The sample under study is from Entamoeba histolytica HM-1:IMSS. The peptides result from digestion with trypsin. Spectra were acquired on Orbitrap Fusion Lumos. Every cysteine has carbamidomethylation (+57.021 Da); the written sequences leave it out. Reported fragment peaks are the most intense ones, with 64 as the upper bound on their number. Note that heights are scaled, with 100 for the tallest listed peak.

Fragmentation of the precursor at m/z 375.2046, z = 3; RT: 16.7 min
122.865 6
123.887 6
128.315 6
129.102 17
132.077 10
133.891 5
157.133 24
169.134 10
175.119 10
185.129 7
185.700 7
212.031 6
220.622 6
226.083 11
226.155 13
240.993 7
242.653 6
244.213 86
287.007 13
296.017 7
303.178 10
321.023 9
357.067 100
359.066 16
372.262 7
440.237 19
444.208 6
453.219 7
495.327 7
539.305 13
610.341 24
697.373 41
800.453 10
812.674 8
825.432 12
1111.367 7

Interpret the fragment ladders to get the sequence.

For the precursor at m/z 375.2046 in charge state 3+, the neutral mass is 1122.592 Da.

The y ions, taken from the C-terminus, build up from water plus a proton (19.018):
y1 175.119: +156.101 = R
y2 303.178: +128.059 = Q
y3 440.237: +137.059 = H
y4 539.305: +99.068 = V
y5 610.341: +71.036 = A
y6 697.373: +87.032 = S
y7 825.432: +128.059 = Q
Beyond the last y ion, up to the whole peptide (MH+): 298.17 = an unassigned stretch

The steps fix [gap 298.17]QSAVHQR, where a mass stands for residues that they leave open.

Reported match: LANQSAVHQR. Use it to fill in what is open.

Gap 298.17 -> LAN (298.164)
Total: 1122.589 Da calculated, 1122.592 Da from the precursor.

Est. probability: 99%
Interpreted peaks: a2 at 157.133, y1 at 175.119, b2 at 185.129, y3²⁺ at 220.622, y2 at 303.178, y3 at 440.237, y4 at 539.305, y5 at 610.341, y6 at 697.373, y7 at 825.432